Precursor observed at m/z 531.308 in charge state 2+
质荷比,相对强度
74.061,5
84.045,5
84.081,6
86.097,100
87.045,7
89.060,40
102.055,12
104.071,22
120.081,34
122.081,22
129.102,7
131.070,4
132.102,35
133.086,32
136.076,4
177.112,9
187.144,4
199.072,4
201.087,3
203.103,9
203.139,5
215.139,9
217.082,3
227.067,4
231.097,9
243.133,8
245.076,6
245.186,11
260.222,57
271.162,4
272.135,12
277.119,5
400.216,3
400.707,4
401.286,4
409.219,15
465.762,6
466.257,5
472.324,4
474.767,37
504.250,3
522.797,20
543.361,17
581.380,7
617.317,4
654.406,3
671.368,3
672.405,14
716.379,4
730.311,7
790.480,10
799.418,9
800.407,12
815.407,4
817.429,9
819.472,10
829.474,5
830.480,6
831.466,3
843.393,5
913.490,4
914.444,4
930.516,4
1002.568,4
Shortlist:
* RDIRFELL (0.90)
Chemical formula: C48H80N14O13 | Monoisotopic mass: 1060.6029 Da | Bonds covered: 4 of 7 | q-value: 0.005 | Protein's organism: Homo sapiens | Order taken from the database: R1-D2, I3-R4, F5-E6
Identified fragments:
mz,ion
84.05,imm(E-H2O)
86.10,imm(L/I)
102.06,imm(E)
120.08,imm(F)
132.10,y1
245.19,y2
271.16,b4^2
272.14,b2
400.22,b6-H2O^2
400.71,b6-NH3^2
409.22,b6^2
465.76,b7^2
522.80,parent-NH3^2
671.37,b5-NH3
790.48,y6
799.42,b6-H2O
800.41,b6-NH3
817.43,b6
913.49,b7-NH3
930.52,b7
Likely interfering peptide: EDFEARIAL, charge 2, m/z 532.27; its peaks: y2 203.14, b2 245.08, y4 472.32, y5 543.36, y6 672.41, y7 819.47

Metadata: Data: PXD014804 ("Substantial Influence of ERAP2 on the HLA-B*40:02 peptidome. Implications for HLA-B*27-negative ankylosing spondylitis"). The sample was taken from Homo sapiens. Recorded for this sample: strain: HMy2.C1R transfected with HLA-B*40:02; material: B lymphoblastoid cells; extract: HLA class I-bound peptides (W6/32 immunoaffinity, acid elution). These are peptides measured without any protease digest. Note that the data were acquired on Q Exactive with HCD fragmentation.